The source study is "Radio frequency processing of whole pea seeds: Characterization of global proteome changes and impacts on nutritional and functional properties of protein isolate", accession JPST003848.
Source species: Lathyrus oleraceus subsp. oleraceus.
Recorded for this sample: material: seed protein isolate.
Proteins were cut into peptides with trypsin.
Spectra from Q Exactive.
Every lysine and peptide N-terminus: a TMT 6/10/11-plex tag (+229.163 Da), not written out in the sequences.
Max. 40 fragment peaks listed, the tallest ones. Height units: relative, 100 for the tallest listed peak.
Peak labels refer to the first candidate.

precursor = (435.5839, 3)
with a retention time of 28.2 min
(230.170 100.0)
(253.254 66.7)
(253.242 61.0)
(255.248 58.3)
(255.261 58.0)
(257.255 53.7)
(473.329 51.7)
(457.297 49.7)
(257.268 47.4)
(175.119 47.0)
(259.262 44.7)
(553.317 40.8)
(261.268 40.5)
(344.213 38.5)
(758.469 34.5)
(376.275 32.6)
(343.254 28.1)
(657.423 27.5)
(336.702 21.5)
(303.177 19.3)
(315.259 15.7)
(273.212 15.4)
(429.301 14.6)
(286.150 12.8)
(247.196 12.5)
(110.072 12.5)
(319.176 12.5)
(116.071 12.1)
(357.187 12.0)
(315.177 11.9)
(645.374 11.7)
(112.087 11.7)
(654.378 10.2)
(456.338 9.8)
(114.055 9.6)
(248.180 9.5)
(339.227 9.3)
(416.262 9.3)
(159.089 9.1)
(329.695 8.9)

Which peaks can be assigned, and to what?
376.275 is y1, 473.329 is y2, 344.213 is b1, 457.297 is b2, 654.378 is b4-CH4SO, 429.301 is a2, 230.170 is tag ion

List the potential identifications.
NLM[Oxidation]NNPK [95%]

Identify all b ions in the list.
b1 and b2.

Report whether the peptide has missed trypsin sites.
Zero.